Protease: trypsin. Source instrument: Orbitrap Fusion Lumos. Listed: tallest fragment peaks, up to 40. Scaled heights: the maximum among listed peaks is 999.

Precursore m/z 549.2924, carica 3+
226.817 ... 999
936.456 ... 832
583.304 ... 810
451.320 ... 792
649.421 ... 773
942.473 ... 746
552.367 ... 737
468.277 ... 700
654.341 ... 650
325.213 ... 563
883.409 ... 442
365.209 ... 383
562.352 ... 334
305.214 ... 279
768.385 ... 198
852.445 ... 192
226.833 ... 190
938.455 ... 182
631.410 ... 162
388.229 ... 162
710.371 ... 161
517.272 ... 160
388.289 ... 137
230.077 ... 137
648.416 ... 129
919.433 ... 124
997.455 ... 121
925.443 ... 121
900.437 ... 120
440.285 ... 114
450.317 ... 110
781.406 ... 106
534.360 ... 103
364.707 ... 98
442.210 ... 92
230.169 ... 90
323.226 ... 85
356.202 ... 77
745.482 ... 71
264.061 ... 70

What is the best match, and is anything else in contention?
1) (+304.21)-YN(+0.98)ANDNPTK(+304.21), 99%

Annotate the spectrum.
230.08 -> internal ND, 305.21 -> whole tag, 325.21 -> y3²⁺, 440.29 -> a1, 451.32 -> y1, 468.28 -> b1, 534.36 -> y2-H2O, 552.37 -> y2, 583.30 -> b2, 631.41 -> y3-H2O, 649.42 -> y3, 654.34 -> b3, 768.39 -> b4, 883.41 -> b5, 997.46 -> b6

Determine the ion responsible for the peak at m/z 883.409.
m/z 883.409 is b5: the first 5 residues (YNAND), charge 1+.

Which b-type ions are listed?
b1, b2, b3, b4, b5 and b6.

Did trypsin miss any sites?
Count: 0.